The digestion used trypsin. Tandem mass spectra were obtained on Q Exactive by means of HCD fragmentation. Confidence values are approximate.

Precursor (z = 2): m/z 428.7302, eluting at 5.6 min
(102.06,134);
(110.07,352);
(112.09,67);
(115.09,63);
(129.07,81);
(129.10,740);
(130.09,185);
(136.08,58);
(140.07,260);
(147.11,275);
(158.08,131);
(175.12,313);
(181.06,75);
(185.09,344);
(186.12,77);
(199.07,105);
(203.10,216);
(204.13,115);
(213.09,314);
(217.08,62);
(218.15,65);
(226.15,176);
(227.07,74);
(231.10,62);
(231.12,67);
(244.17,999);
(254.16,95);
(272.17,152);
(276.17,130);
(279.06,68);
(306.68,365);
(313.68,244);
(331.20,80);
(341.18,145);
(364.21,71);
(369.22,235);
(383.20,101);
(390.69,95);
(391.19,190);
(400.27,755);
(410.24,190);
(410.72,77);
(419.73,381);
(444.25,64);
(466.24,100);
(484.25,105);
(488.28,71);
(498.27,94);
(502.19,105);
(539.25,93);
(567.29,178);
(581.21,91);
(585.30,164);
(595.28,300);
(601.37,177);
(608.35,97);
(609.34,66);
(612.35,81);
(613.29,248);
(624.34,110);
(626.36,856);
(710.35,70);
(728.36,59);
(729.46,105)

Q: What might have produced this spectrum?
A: ETPREPK
Chance of being right: 95%

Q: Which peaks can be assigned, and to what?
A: 102.06 a1, 112.09 immonium R-NH3, 129.10 y1-H2O, 130.09 y1-NH3, 147.11 y1, 203.10 a2, 213.09 b2-H2O, 226.15 y2-H2O, 231.10 b2, 244.17 y2, 313.68 y5 2+, 364.21 y6 2+, 383.20 internal PRE, 419.73 precursor-H2O 2+, 466.24 b4-H2O, 484.25 b4, 585.30 a5, 595.28 b5-H2O, 608.35 y5-H2O, 609.34 y5-NH3, 613.29 b5, 626.36 y5, 710.35 b6

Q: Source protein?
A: Alpha-1,2-mannosyltransferase ALG9 (ALG9, Q9H6U8), residues 544 to 550.

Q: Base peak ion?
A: For m/z 244.17, the assignment is y2: the last 2 residues (PK), charge 1+.